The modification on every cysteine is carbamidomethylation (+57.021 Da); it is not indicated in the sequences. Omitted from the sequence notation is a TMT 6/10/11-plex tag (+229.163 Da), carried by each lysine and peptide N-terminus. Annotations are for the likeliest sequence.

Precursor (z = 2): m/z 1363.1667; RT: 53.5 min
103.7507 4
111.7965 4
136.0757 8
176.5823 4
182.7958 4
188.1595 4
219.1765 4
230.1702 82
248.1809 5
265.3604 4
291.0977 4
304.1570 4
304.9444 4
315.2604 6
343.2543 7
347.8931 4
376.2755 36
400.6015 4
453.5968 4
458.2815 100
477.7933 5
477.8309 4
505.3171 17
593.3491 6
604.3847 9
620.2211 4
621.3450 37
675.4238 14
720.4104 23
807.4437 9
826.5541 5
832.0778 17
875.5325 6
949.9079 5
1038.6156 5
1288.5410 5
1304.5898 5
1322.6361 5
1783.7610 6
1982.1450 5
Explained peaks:
* 136.0757 = immonium Y
* 230.1702 = intact tag
* 315.2604 = a1
* 343.2543 = b1
* 376.2755 = y1
* 458.2815 = b2
* 505.3171 = y2
* 593.3491 = a3
* 604.3847 = y3
* 621.3450 = b3
* 675.4238 = y4
* 720.4104 = b4
* 807.4437 = b5
* 875.5325 = y6
Best candidate: LDYVSMM(ox)CNEQAYSIAVEK [0.55] / LDYVSM(ox)MCNEQAYSIAVEK [0.45]
The site of the modification is ambiguous.
From protein: NADH dehydrogenase [ubiquinone] iron-sulfur protein 2, mitochondrial (Ndufs2, Q91WD5)
Residues: 139-157
Taxon: Mus musculus

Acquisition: Origin (species): Mus musculus. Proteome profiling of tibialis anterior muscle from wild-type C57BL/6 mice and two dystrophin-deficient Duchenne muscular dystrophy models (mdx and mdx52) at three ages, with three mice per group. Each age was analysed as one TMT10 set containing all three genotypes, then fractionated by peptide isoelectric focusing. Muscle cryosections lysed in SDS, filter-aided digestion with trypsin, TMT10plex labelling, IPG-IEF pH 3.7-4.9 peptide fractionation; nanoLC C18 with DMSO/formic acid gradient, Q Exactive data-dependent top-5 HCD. Recorded for this sample: strain: C57BL/6 background; material: tibialis anterior muscle; health: mixed: healthy and Duchenne muscular dystrophy models; time: 80 weeks of age; multiplexed genotypes: wild type, mdx, mdx52 (3 mice each); fraction: IEF fraction 26. The peptides come from proteins digested with trypsin. Instrument: Q Exactive (fragmentation by HCD).